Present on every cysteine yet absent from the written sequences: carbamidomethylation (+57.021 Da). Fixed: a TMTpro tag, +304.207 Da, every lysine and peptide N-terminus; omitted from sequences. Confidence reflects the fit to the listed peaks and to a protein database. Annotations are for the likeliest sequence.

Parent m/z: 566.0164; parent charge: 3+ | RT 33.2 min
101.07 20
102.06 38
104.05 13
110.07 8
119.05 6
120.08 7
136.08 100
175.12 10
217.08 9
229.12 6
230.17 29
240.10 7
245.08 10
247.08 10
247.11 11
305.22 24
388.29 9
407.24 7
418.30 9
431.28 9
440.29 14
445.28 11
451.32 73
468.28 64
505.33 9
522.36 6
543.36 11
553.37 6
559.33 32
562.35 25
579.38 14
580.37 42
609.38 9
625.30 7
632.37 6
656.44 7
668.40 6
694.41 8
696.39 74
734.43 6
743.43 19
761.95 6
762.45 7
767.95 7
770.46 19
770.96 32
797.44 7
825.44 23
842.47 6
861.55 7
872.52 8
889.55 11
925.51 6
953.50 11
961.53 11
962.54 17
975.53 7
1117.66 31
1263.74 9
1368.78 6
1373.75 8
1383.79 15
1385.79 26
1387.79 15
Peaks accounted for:
y1 451.32
Imm-E 102.06
b7^2+ 559.33
b7 1117.66
y2-NH3 562.35
whole tag 305.22
Imm-Q 101.07
y2 579.38
b5 889.55
b5^2+ 445.28
b2-NH3 543.36
b5-NH3 872.52
y3 694.41
b3-NH3 656.44
a5 861.55
Top hit: RVLSELDQK
Conf.: secure, 99%
PTMs: only the fixed ones; Elemental formula: C62[13C]14H132N16[15N]4O22; Share of listed intensity explained: 29%; Bonds covered: 4 of 8; Species: Mus musculus; Observed mass: 1695.027 Da

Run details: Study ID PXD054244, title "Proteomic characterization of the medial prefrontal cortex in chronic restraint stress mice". Sample source (organism): Mus musculus. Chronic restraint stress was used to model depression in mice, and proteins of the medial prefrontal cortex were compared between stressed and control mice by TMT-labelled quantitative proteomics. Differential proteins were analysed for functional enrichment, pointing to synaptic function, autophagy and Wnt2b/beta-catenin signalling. The sample: material: medial prefrontal cortex. The proteins underwent trypsin digestion. Acquisition was done on Orbitrap Fusion Lumos.